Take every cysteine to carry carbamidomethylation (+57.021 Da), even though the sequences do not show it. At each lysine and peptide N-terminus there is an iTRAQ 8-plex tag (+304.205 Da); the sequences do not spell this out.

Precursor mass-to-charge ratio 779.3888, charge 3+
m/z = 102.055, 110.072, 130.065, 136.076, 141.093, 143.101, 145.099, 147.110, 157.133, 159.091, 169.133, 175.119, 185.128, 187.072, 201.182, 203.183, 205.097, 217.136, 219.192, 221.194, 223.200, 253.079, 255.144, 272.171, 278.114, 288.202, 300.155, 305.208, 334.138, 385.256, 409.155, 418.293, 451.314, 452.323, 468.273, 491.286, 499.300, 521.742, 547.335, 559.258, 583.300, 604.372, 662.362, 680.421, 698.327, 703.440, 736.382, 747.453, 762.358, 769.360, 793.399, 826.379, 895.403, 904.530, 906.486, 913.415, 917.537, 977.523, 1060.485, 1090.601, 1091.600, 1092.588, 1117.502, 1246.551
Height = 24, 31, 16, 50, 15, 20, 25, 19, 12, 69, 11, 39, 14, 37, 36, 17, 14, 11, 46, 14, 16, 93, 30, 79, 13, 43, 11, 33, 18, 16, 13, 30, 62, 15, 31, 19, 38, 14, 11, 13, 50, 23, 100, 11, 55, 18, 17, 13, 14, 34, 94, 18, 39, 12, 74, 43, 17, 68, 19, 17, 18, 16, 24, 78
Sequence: YDN(deam)AGSFGELALMYNLPR
Confidence: secure
PTMs: deamidation on N3
Chemical formula: C98[13C]7H158N25[15N]O32S
Cleavages seen: 17 of 17
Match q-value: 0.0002
Protein match: cAMP-dependent protein kinase type II regulatory subunit (C7M84_015399, A0A3R7Q288)
Location: 140-157
Precursor neutral mass: 2335.145 Da
Order not shown by the fragments: none
Annotated peaks: immonium E (102.055); immonium Y (136.076); int LA-CO (157.133); y1 (175.119); int LA (185.128); int N(deam)A (187.072); int FG (205.097); y2-NH3 (255.144); y2 (272.171); int YN (278.114); int GEL (300.155); int FGE (334.138); y3 (385.256); int MYN (409.155); b1 (468.273); y4 (499.300); b2 (583.300); y5 (662.362); b3 (698.327); b4 (769.360); y6 (793.399); b5 (826.379); b6-H2O (895.403); y7 (906.486); b6 (913.415); y8 (977.523); b7 (1060.485); y9 (1090.601); y9 M+1 (1091.600); b8 (1117.502); b9 (1246.551)

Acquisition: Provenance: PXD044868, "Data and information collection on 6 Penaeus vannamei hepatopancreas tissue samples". The sample material stems from Penaeus vannamei. Sample details: material: hepatopancreas; treatment: white spot syndrome virus infection; time: 12 h post infection. Protease used: trypsin. Acquisition was done on Q Exactive HF.